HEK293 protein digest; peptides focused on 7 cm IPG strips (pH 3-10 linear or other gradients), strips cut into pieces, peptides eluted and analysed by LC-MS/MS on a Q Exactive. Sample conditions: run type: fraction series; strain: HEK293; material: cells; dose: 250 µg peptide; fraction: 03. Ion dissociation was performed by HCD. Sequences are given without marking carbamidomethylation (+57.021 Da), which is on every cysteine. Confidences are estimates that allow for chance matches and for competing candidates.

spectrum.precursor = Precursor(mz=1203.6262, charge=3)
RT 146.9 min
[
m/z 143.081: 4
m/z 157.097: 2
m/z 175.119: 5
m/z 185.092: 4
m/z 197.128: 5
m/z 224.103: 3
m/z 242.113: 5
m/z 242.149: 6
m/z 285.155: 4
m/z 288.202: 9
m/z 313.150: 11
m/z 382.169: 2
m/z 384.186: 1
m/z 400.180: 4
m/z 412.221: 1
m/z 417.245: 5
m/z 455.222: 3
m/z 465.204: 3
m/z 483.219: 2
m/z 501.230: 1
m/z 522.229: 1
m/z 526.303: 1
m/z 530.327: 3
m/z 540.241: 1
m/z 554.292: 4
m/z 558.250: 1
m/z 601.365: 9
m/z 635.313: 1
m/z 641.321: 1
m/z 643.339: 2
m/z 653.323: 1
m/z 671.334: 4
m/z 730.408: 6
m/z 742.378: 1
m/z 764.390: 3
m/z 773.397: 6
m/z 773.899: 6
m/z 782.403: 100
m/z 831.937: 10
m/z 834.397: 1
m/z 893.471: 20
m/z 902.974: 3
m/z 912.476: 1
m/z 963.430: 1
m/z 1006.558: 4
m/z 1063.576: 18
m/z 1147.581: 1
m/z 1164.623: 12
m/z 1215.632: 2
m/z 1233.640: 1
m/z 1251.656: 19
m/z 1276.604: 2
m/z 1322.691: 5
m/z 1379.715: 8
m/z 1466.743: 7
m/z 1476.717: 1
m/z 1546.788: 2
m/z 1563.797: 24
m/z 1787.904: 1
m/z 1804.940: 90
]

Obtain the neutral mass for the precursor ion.
In daltons, 3607.857, from (m/z − 1.00728) × 3.

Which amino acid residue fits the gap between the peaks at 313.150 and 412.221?
Gap of 99.071 observed, consistent with residue mass 99.068 for valine (V).

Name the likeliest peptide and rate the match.
NPTVEVDLFTSKGLFRAAVPSGASTGIYEALELR, 99%

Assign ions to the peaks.
143.081 int(AA), 157.097 int(PS-CO), 175.119 y1, 185.092 int(PS), 197.128 int(VP), 224.103 int(PSG-H2O), 242.113 int(PSG), 242.149 int(AAV), 285.155 a3, 288.202 y2, 313.150 b3, 400.180 int(PSGAS), 412.221 b4, 417.245 y3, 501.230 int(PSGAST), 530.327 y4, 601.365 y5, 730.408 y6, 773.397 y15-H2O^2+, 773.899 y15-H2O^2+ M+1, 782.403 y15^2+, 831.937 y16^2+, 893.471 y7, 902.974 b16^2+, 1006.558 y8, 1063.576 y9, 1164.623 y10, 1233.640 y11-H2O, 1251.656 y11, 1322.691 y12, 1379.715 y13, 1466.743 y14, 1563.797 y15, 1804.940 b16

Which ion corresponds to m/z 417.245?
Ion: y3. m/z: 417.245. Corresponds to the last 3 residues (ELR), charge 1+.

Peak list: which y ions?
y1, y2, y3, y4, y5, y6, y7, y8, y9, y10, y11, y12, y13, y14, y15 and y16.

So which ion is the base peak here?
m/z 782.403 corresponds to y15^2+, i.e. the last 15 residues (PSGASTGIYEALELR), charge 2+.